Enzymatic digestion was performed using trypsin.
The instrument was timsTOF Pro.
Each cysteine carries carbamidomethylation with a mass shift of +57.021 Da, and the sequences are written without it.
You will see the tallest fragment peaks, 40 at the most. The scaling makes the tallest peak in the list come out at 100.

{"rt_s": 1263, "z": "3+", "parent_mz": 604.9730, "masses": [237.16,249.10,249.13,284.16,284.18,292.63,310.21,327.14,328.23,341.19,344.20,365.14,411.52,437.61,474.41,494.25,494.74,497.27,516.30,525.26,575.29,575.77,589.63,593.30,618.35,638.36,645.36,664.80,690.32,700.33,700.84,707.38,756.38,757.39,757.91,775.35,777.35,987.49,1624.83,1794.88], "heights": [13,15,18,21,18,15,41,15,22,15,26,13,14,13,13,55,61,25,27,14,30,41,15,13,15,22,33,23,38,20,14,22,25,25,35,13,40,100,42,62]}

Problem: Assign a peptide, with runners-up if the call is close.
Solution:
1. STLLTFYPLSDAYHGK, almost certain

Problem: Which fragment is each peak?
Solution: 284.16 = b(3)-H2O | 310.21 = TLL-H2O internal | 328.23 = TLL internal | 341.19 = y(3) | 494.25 = y(9)^2 | 516.30 = b(5) | 575.29 = y(5) | 575.77 = y(10)^2 | 645.36 = b(6)-H2O | 690.32 = y(6) | 756.38 = y(13)^2 | 777.35 = y(7) | 987.49 = y(9) | 1624.83 = y(14)

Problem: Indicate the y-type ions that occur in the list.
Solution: y3, y5, y6, y7, y9, y10, y13 and y14.

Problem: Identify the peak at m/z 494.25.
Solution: m/z 494.25 = y(9)^2; the last 9 residues (PLSDAYHGK), charge 2+.

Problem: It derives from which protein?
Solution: Nucleoporin NUP120 (NUP120, P35729), residues 76 to 91.

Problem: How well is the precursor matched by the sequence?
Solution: theoretical_mz=604.9771; error=-6.7 ppm.